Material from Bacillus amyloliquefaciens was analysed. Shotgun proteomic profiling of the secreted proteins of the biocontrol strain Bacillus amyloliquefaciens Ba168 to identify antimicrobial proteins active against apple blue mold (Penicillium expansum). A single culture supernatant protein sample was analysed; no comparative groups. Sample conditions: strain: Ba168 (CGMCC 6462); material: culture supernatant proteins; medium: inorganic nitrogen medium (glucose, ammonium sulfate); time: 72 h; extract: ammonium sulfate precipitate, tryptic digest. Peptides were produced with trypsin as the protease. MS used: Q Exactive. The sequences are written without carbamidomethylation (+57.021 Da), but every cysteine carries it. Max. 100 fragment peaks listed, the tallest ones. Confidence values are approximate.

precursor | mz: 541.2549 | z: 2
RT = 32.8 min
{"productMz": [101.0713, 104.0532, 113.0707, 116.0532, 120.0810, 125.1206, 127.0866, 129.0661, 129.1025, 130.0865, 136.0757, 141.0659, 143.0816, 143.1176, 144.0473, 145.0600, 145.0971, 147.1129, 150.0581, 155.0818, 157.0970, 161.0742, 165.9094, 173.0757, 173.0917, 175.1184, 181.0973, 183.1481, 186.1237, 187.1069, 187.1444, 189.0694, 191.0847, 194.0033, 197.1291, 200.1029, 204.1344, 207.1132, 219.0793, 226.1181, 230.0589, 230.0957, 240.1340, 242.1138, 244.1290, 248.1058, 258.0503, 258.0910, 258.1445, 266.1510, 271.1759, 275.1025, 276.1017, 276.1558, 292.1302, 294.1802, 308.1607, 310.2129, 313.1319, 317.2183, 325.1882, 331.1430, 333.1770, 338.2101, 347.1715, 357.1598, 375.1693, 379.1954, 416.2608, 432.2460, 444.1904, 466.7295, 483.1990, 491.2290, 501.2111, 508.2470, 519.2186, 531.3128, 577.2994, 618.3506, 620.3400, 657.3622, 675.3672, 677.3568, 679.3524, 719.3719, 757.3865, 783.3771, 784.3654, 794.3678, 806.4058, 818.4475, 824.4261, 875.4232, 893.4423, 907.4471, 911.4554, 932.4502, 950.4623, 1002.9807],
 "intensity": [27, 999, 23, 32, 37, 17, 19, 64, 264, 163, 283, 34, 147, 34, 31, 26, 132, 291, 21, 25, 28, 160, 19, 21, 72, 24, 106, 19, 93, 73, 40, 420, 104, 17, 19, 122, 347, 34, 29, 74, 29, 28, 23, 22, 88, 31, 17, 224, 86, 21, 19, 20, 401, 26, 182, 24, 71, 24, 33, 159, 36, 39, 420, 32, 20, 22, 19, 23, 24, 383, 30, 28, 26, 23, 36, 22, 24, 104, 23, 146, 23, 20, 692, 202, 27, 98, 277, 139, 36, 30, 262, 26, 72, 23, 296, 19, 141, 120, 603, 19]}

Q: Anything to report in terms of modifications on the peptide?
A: None.

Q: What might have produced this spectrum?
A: MGSMGSVVGEK [99%]

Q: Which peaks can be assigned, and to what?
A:
| m/z | ion |
|---|---|
| 104.0532 | M immonium |
| 129.1025 | y1-H2O |
| 130.0865 | y1-NH3 |
| 145.0600 | int(GS) |
| 147.1129 | y1 |
| 157.0970 | int(VG) |
| 161.0742 | a2 |
| 187.1069 | int(SV) |
| 189.0694 | b2 |
| 191.0847 | int(SM-CO) |
| 219.0793 | int(SM) |
| 226.1181 | int(GSV-H2O) |
| 244.1290 | int(GSV) |
| 248.1058 | a3 |
| 258.0910 | b3-H2O |
| 258.1445 | y2-H2O |
| 276.1017 | b3 |
| 276.1558 | y2 |
| 333.1770 | y3 |
| 375.1693 | int(MGSV) |
| 432.2460 | y4 |
| 466.7295 | y10-H2O^2 |
| 531.3128 | y5 |
| 618.3506 | y6 |
| 657.3622 | y7-H2O |
| 675.3672 | y7 |
| 806.4058 | y8 |
| 875.4232 | y9-H2O |
| 893.4423 | y9 |
| 932.4502 | y10-H2O |
| 950.4623 | y10 |

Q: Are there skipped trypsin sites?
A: No, none.